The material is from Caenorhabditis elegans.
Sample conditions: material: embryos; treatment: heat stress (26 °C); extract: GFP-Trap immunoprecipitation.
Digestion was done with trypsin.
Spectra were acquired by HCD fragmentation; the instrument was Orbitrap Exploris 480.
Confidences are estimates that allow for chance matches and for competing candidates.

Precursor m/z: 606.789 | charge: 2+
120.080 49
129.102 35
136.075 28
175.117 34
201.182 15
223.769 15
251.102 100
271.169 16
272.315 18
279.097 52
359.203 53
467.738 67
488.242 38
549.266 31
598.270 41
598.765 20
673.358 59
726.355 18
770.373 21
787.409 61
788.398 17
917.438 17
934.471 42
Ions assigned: 120.080 immonium F | 136.075 immonium Y | 175.117 y1+ | 251.102 a2+ | 279.097 b2+ | 359.203 y3+ | 467.738 y8++ | 488.242 y4+ | 549.266 y9++ | 598.270 p-NH3++ | 673.358 y6+ | 770.373 y7-NH3+ | 787.409 y7+ | 917.438 y8-NH3+ | 934.471 y8+
Proposed sequence: DYFNGKEPSR
Estimated confidence: fairly high
Mods: none
Elemental formula: C53H77N15O18
Theoretical neutral mass: 1211.5571 Da
Intensity explained: 82%
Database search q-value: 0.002
Source protein: Endoplasmic reticulum chaperone BiP homolog (hsp-4, P20163)
Protein positions: 379-388